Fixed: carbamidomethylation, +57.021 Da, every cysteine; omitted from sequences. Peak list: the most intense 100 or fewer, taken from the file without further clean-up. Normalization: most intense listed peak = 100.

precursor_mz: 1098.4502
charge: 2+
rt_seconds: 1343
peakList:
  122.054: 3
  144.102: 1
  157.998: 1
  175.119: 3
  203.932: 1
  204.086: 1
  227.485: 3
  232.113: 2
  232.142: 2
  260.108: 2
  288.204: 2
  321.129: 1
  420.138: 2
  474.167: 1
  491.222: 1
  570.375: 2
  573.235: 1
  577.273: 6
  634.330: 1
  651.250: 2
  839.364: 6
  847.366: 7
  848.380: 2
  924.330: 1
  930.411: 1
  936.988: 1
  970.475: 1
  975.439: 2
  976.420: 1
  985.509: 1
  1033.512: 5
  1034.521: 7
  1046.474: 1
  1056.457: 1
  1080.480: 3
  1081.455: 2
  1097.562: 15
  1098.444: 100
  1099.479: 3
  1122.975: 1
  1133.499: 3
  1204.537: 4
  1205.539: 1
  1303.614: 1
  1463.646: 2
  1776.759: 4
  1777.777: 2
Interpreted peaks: 175.119 y1, 232.113 a2, 232.142 y2, 260.108 b2, 420.138 b3, 474.167 internal-CPSE, 491.222 y5, 573.235 internal-PSECV, 651.250 y6, 847.366 y8, 975.439 y9, 1046.474 y10, 1133.499 y11, 1204.537 y12, 1205.539 y12 isotope, 1303.614 y13, 1463.646 y14, 1776.759 y17, 1777.777 y17 isotope
Sequences that fit:
* CVCPSECVASAQPVCGSDGR | very strong, 99%
Mods: only the fixed ones | Precursor error: -0.2 ppm | Share of listed intensity explained: 21% | Protein's organism: Bos taurus | Measured neutral mass: 2194.886 Da

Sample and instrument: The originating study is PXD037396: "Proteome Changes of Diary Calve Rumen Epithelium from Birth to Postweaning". The sample is from Bos taurus. The sample: strain: Holstein; material: rumen epithelium. Proteins were cut into peptides with trypsin. Recorded with HCD fragmentation (instrument: Q Exactive HF).